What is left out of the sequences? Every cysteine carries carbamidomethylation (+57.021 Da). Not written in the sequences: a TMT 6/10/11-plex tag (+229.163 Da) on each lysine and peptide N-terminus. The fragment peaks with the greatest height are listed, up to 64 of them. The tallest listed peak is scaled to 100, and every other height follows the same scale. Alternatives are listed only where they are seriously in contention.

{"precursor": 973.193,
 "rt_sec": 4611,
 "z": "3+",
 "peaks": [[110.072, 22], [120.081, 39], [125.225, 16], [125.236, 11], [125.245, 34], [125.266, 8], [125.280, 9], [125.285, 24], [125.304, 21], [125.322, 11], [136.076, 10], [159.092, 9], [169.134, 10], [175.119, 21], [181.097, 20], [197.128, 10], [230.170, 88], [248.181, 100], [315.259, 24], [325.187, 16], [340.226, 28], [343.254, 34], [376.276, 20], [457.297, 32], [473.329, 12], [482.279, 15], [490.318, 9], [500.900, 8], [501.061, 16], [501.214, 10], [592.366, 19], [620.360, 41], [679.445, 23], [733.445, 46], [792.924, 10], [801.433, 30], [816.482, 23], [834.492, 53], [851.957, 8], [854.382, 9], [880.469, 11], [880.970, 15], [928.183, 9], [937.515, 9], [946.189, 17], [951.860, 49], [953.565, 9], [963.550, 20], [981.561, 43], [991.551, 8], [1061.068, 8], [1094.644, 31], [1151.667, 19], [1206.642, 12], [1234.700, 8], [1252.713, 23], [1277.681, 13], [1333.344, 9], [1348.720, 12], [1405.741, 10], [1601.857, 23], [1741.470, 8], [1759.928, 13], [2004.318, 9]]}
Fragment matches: 175.119 (y1 +R); 679.445 (y3 +FK); 340.226 (y3++); 343.254 (b1 +I); 457.297 (b2 +N); 620.360 (b3 +Y); 733.445 (b4 +L); 834.492 (b5 +T); 981.561 (b6 +F); 1094.644 (b7 +I); 1151.667 (b8 +G); 1252.713 (b9 +T); 991.551 (y6-CH4SO); 1206.642 (y8-CH4SO); 1277.681 (y9-CH4SO); 1405.741 (y10-CH4SO); 1601.857 (y12-CH4SO); 1759.928 (y14-CH4SO); 816.482 (b5-H2O); 963.550 (b6-H2O); 1234.700 (b9-H2O); 315.259 (a1); 592.366 (a3); 953.565 (a6); 951.860 (prec-CH4SO+++); 169.134 (internal PV-CO); 197.128 (internal PV); 325.187 (internal PVQ); 120.081 (immonium F); 136.076 (immonium Y); 230.170 (cleaved tag)
Best match: INYLTFIGTPVQATNM(+15.99)NDFKR, almost certain, 99%
Modified residues: oxidation on M16; Intensity explained: 60%; Bond coverage: 11 of 20; Protein's organism: Gadus morhua

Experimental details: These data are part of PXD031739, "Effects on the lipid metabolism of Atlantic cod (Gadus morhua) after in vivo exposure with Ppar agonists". The sample material stems from Gadus morhua. Sample conditions: material: liver. Digest: trypsin. Tandem mass spectra were obtained on Q Exactive by means of HCD fragmentation.